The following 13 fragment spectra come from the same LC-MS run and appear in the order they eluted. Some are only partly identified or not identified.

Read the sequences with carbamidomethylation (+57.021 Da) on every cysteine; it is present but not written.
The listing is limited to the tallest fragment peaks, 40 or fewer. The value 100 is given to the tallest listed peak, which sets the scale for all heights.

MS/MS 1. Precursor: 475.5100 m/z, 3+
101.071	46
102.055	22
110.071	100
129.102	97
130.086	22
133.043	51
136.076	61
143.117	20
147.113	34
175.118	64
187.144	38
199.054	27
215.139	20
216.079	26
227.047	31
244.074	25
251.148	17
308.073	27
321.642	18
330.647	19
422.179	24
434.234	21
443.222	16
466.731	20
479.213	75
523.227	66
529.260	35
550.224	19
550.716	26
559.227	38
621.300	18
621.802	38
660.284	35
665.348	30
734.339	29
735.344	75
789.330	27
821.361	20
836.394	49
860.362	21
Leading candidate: CM[+15.9949]CPAEHTSCR - 0.99
Marked peaks:
  102.055 immonium E
  110.071 immonium H
  133.043 a(1)
  175.118 y(1)
  244.074 b(2)-CH4SO
  308.073 b(2)
  321.642 y(5)-H2O^2
  330.647 y(5)^2
  422.179 y(3)
  479.213 y(8)^2
  523.227 y(4)
  550.224 y(9)-H2O^2
  550.716 y(9)-NH3^2
  559.227 y(9)^2
  660.284 y(5)
  789.330 y(6)
  860.362 y(7)

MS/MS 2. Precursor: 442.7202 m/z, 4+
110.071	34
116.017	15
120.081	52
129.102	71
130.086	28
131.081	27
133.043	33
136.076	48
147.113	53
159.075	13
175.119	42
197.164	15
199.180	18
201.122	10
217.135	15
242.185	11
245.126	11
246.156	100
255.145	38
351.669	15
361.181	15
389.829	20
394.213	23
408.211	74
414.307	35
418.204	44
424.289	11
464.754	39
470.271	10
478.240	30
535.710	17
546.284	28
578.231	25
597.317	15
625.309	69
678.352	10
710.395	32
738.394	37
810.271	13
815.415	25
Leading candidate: LIHEGGAHIYVCGDAR - 0.99
Marked peaks:
  110.071 immonium H
  133.043 immonium C(cam)
  136.076 immonium Y
  175.119 y(1)
  199.180 a(2)
  246.156 y(2)
  361.181 y(3)
  408.211 b(8)^2
  418.204 y(4)
  464.754 b(9)^2
  546.284 b(10)^2
  578.231 y(5)
  678.352 b(7)
  815.415 b(8)

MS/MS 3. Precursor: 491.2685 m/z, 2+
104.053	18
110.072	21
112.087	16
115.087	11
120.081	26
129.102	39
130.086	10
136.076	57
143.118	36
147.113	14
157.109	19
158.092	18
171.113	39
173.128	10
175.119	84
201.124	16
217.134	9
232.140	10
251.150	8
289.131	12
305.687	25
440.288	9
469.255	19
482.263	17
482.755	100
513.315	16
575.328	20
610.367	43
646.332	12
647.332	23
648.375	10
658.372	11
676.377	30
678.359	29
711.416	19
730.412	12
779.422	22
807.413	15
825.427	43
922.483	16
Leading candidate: RFSLATMR - 0.99
Marked peaks:
  104.053 immonium M
  112.087 immonium R-NH3
  120.081 immonium F
  157.109 y(1)-H2O
  158.092 y(1)-NH3
  173.128 SL-CO internal
  175.119 y(1)
  201.124 SL internal
  289.131 y(2)-NH3
  482.263 p-H2O^2
  482.755 p-NH3^2
  575.328 b(5)
  658.372 b(6)-H2O
  676.377 b(6)
  678.359 y(6)
  779.422 a(7)
  807.413 b(7)
  825.427 y(7)

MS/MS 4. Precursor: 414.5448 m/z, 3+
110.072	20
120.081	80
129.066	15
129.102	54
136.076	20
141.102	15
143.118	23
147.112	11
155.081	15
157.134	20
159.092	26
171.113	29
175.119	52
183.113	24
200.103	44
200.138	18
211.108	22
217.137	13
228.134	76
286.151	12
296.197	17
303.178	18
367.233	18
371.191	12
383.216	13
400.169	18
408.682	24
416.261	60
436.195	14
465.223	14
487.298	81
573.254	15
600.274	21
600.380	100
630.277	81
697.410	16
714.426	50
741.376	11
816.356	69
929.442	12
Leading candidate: LGAALWGHTCR - 0.99
Marked peaks:
  110.072 immonium H
  143.118 a(2)
  159.092 immonium W
  171.113 b(2)
  175.119 y(1)
  200.103 GAA internal
  400.169 y(6)-NH3^2
  408.682 y(6)^2
  436.195 y(3)
  465.223 y(7)^2
  573.254 y(4)
  630.277 y(5)
  816.356 y(6)
  929.442 y(7)

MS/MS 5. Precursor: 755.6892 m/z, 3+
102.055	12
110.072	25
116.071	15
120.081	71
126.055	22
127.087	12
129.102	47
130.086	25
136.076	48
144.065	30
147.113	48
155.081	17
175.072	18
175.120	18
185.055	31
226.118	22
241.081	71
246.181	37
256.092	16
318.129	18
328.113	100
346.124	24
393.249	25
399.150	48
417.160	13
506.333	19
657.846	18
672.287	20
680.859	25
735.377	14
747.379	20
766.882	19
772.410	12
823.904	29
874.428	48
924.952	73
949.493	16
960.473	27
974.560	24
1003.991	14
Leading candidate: [+42.0106]-TDSATTNGDDRDPEIELFVK - 0.99
Marked peaks:
  102.055 immonium E
  116.071 a(1)
  120.081 immonium F
  129.102 y(1)-H2O
  130.086 y(1)-NH3
  144.065 b(1)
  147.113 y(1)
  241.081 b(2)-H2O
  246.181 y(2)
  318.129 a(3)
  328.113 b(3)-H2O
  346.124 b(3)
  393.249 y(3)
  399.150 b(4)-H2O
  417.160 b(4)
  506.333 y(4)
  680.859 y(11)^2
  766.882 y(13)^2
  823.904 y(14)^2
  874.428 y(15)^2
  924.952 y(16)^2
  960.473 y(17)^2
  974.560 y(8)
  1003.991 y(18)^2

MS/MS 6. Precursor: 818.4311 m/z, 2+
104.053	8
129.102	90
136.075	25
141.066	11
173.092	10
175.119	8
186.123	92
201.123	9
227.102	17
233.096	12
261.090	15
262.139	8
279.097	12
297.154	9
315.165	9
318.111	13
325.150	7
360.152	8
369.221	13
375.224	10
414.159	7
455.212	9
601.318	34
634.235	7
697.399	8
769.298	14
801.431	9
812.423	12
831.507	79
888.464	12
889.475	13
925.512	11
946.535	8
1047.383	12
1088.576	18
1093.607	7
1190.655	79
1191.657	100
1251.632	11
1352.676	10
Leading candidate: MEGKPFDPVFILSR - 0.99
Marked peaks:
  104.053 immonium M
  175.119 y(1)
  233.096 a(2)
  261.090 b(2)
  297.154 EGK-H2O internal
  315.165 EGK internal
  318.111 b(3)
  360.152 PFD internal
  831.507 y(7)
  946.535 y(8)
  1093.607 y(9)
  1190.655 y(10)
  1191.657 y(10) isotope

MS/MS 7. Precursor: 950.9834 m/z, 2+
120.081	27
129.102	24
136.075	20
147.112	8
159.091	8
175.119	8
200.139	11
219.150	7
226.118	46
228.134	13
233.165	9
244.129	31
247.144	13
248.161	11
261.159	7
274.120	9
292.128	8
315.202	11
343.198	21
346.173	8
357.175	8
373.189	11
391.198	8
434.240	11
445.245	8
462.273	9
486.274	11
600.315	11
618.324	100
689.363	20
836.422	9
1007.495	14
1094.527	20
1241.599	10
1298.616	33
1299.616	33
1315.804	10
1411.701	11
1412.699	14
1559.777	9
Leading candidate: GSVVFLGFSGNFAPSWTK - 0.99
Marked peaks:
  120.081 immonium F
  129.102 y(1)-H2O
  147.112 y(1)
  159.091 immonium W
  219.150 VF-CO internal
  226.118 b(3)-H2O
  233.165 FL-CO internal
  244.129 b(3)
  247.144 VF internal
  248.161 y(2)
  261.159 FL internal
  274.120 SW internal
  292.128 GFS internal
  315.202 a(4)
  343.198 b(4)
  434.240 y(3)
  600.315 y(5)-H2O
  618.324 y(5)
  689.363 y(6)
  1007.495 y(9)
  1094.527 y(10)
  1241.599 y(11)
  1298.616 y(12)
  1299.616 y(12) isotope
  1411.701 y(13)
  1412.699 y(13) isotope

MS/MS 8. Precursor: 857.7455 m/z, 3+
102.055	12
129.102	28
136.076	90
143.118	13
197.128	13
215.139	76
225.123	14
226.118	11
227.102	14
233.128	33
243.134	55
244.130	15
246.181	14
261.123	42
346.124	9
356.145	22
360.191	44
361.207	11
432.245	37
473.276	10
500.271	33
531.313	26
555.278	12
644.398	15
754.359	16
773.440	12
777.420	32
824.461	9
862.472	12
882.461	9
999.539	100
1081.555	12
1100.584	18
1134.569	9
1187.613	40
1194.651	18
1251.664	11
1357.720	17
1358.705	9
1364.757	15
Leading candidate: TDEIGAYLAECMELSTELIPTSK - 0.60; else none of these - 0.40
Marked peaks:
  102.055 immonium E
  129.102 y(1)-H2O
  136.076 immonium Y
  346.124 b(3)
  432.245 y(4)
Probably co-isolated: EIYPYVIQELRPTLNELGISTPEELGLDKV [z=4] - b(2) 243.134, y(2) 246.181, y(3) 361.207, y(5) 531.313, y(6) 644.398, y(7) 773.440, y(9) 999.539, y(10) 1100.584, y(11) 1187.613, y(13) 1357.720

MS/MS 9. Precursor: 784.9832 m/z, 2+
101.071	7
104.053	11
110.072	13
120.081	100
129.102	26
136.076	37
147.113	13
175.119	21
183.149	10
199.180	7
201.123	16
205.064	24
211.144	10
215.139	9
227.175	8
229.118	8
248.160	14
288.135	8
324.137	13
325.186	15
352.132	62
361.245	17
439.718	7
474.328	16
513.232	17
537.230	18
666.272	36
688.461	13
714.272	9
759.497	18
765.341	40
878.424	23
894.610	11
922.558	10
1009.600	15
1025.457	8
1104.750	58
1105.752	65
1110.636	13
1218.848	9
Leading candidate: M[+15.9949]GFIPLPLAVLLIR - 0.90
Marked peaks:
  104.053 immonium M
  120.081 immonium F
  175.119 y(1)
  205.064 b(2)
  288.135 b(3)-CH4SO
  324.137 a(3)
  352.132 b(3)
  894.610 y(8)
  1104.750 y(10)
  1105.752 y(10) isotope

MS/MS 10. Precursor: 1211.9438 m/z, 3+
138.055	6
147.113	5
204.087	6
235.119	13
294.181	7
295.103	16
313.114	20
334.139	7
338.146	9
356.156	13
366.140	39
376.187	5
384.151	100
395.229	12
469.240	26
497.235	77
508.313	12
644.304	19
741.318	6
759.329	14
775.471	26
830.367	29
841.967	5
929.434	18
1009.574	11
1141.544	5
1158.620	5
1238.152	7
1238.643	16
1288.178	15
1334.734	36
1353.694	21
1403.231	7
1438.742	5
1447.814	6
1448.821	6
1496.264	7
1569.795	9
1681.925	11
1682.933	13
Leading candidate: [-17.0265]-QNSAIFDAVMVCTGFLTNPHLPLDSFPGILTFK - 0.99
Marked peaks:
  147.113 y(1)
  235.119 PH internal
  294.181 y(2)
  295.103 b(3)-H2O
  313.114 b(3)
  334.139 FDA internal
  356.156 a(4)
  366.140 b(4)-H2O
  376.187 IFD internal
  384.151 b(4)
  395.229 y(3)
  469.240 a(5)
  497.235 b(5)
  508.313 y(4)
  644.304 b(6)
  741.318 b(7)-H2O
  759.329 b(7)
  775.471 y(7)
  830.367 b(8)
  929.434 b(9)
  1009.574 y(9)
  1141.544 b(11)-H2O
  1334.734 y(12)
  1447.814 y(13)
  1448.821 y(13) isotope
  1681.925 y(15)
  1682.933 y(15) isotope

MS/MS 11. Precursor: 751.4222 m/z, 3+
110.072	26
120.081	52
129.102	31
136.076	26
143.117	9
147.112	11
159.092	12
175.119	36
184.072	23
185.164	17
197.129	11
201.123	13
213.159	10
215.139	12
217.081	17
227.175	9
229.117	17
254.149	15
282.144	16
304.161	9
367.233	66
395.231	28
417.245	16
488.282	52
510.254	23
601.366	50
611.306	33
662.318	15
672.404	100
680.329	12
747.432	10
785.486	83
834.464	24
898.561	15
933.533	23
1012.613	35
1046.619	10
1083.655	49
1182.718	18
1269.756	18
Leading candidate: [-17.0265]-QGLIDTSLTASVANLLAIAIER - 0.99
Marked peaks:
  175.119 y(1)
  197.129 LT-H2O internal
  201.123 SL internal
  215.139 LT internal
  217.081 DT internal
  227.175 LI internal
  229.117 ID internal
  254.149 a(3)
  282.144 b(3)
  304.161 y(2)
  367.233 a(4)
  395.231 b(4)
  417.245 y(3)
  488.282 y(4)
  510.254 b(5)
  601.366 y(5)
  611.306 b(6)
  672.404 y(6)
  680.329 b(7)-H2O
  785.486 y(7)
  898.561 y(8)
  1012.613 y(9)
  1083.655 y(10)
  1182.718 y(11)
  1269.756 y(12)

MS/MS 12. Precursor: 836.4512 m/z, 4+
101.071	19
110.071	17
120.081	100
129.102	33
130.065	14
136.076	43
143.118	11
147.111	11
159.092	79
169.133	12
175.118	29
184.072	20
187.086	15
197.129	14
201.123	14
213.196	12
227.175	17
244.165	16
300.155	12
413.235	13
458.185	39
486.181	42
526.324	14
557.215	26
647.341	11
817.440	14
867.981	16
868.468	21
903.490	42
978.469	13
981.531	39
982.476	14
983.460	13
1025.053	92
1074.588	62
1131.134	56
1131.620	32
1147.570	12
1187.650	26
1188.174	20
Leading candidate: [-17.0265]-QMGWALADLLLVSGVATATTLAWHRVSPPAAR - 0.90
Marked peaks:
  101.071 immonium Q
  110.071 immonium H
  159.092 immonium W
  175.118 y(1)
  227.175 LL internal
  300.155 LAD internal
  413.235 LADL internal
  458.185 a(4)
  486.181 b(4)
  557.215 b(5)
  817.440 y(15)^2
  867.981 y(16)^2
  903.490 y(17)^2
  981.531 y(19)^2
  1025.053 y(20)^2
  1074.588 y(21)^2
  1131.134 y(22)^2
  1187.650 y(23)^2

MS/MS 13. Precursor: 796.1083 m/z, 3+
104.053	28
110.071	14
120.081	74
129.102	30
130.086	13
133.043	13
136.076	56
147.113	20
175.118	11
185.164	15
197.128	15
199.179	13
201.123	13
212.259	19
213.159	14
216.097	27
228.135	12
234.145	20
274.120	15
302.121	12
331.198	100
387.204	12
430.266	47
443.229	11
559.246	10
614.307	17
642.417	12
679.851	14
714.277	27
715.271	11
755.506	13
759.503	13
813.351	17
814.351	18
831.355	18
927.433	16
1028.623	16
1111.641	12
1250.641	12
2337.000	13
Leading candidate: NTNICDLITSLLCLLVLVPSK - 0.99
Marked peaks:
  129.102 y(1)-H2O
  130.086 y(1)-NH3
  133.043 immonium C(cam)
  147.113 y(1)
  185.164 LV-CO internal
  197.128 VP internal
  201.123 SL internal
  213.159 LV internal
  216.097 b(2)
  228.135 NI internal
  234.145 y(2)
  274.120 IC internal
  331.198 y(3)
  387.204 LLC internal
  430.266 y(4)
  443.229 b(4)
  642.417 y(6)
  755.506 y(7)
  813.351 b(7)-H2O
  927.433 b(8)-NH3
  1028.623 y(9)

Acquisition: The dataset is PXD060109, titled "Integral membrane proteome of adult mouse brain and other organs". The sample was taken from Mus musculus. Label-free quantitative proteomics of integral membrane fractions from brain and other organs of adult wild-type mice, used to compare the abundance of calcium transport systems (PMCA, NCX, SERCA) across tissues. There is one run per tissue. The sample: genotype: wild type; material: lung; extract: integral membrane fraction (carbonate-extracted); time: adult. The peptides come from proteins digested with trypsin.